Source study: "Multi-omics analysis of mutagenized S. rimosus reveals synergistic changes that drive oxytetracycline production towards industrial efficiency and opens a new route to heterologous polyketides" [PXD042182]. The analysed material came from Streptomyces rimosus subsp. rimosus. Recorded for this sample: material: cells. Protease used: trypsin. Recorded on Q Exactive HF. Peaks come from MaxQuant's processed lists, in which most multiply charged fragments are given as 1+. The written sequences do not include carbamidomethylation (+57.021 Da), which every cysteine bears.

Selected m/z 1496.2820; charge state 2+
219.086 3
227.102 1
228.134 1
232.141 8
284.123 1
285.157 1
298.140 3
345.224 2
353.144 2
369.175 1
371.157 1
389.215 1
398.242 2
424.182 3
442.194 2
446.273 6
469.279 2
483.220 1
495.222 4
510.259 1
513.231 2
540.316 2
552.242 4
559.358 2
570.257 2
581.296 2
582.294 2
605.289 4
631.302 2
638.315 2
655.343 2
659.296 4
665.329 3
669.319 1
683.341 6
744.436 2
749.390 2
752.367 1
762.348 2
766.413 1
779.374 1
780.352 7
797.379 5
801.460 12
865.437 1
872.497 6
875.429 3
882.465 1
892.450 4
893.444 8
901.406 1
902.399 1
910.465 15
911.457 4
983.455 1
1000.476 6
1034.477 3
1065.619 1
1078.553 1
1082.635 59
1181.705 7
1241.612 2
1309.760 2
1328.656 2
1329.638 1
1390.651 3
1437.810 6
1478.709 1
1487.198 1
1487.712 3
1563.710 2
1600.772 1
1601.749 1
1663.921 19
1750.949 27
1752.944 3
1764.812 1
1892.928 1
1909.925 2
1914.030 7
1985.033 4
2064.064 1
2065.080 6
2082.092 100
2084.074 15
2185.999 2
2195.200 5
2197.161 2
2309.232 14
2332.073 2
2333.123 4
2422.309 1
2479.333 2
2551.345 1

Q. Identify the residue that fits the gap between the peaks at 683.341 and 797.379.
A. The distance between the peaks is 114.038, which fits the residue mass of asparagine (N), 114.043.

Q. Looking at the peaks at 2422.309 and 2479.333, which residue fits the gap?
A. The difference is 57.024, which corresponds to glycine (G), residue mass 57.021.

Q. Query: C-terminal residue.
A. R, that is, arginine.

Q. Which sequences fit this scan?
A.
  SGPEAAGLNLPAYSPEQQVPLAGGQITIGR, near certain, 99%

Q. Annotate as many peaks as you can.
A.
232.141	y2
345.224	y3
446.273	y4
559.358	y5
744.436	y7
801.460	y8
872.497	y9
1082.635	y11
1181.705	y12
1309.760	y13
1437.810	y14
1663.921	y16
1750.949	y17
1914.030	y18
1985.033	y19
2082.092	y20
2195.200	y21
2309.232	y22
2422.309	y23
2479.333	y24
371.157	b4
442.194	b5
513.231	b6
570.257	b7
683.341	b8
797.379	b9
910.465	b10
1078.553	b12
1241.612	b13
1328.656	b14
1909.925	b19
1065.619	y11-NH3
2065.080	y20-NH3
353.144	b4-H2O
424.182	b5-H2O
495.222	b6-H2O
552.242	b7-H2O
665.329	b8-H2O
779.374	b9-H2O
780.352	b9-NH3
892.450	b10-H2O
893.444	b10-NH3
1892.928	b19-NH3
655.343	a8
882.465	a10
227.102	internal PE
228.134	internal LN
284.123	internal GPE
285.157	internal GLN
298.140	internal PEA
369.175	internal PEAA
398.242	internal GLNL
483.220	internal PEQQ
582.294	internal PEQQV

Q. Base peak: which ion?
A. Peak at m/z 2082.092, assigned y20: the last 20 residues (PAYSPEQQVPLAGGQITIGR), charge 1+.